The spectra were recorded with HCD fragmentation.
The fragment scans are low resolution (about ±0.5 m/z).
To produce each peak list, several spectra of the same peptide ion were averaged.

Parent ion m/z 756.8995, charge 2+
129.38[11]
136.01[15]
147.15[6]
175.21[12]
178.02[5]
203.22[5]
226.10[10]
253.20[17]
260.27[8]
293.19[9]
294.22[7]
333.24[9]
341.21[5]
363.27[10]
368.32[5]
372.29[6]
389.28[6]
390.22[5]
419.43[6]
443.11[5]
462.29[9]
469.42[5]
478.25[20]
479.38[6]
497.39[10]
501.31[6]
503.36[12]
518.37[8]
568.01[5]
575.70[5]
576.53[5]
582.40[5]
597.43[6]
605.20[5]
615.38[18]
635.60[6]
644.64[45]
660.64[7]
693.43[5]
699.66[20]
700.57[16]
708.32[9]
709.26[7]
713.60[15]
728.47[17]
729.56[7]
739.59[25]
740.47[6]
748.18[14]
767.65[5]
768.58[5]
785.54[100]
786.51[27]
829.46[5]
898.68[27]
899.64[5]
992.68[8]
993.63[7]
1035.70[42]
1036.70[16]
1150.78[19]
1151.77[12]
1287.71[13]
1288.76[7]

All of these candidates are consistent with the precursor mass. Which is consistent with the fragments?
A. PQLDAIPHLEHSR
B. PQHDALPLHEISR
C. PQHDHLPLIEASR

C, peptide PQHDHLPLIEASR.

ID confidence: 99%
Peak identities: {"175.21": "y(1)", "226.10": "b(2)", "333.24": "y(3)", "363.27": "b(3)", "462.29": "y(4)", "478.25": "b(4)", "479.38": "b(4) M+1", "518.37": "y(9)²⁺", "597.43": "b(5)-H2O", "615.38": "b(5)", "644.64": "y(11)²⁺", "699.66": "y(12)-H2O²⁺", "708.32": "y(12)²⁺", "728.47": "b(6)", "729.56": "b(6) M+1", "748.18": "precursor-H2O²⁺", "767.65": "y(7)-H2O", "785.54": "y(7)", "786.51": "y(7) M+1", "898.68": "y(8)", "899.64": "y(8) M+1", "1035.70": "y(9)", "1036.70": "y(9) M+1", "1150.78": "y(10)", "1151.77": "y(10) M+1", "1287.71": "y(11)", "1288.76": "y(11) M+1"}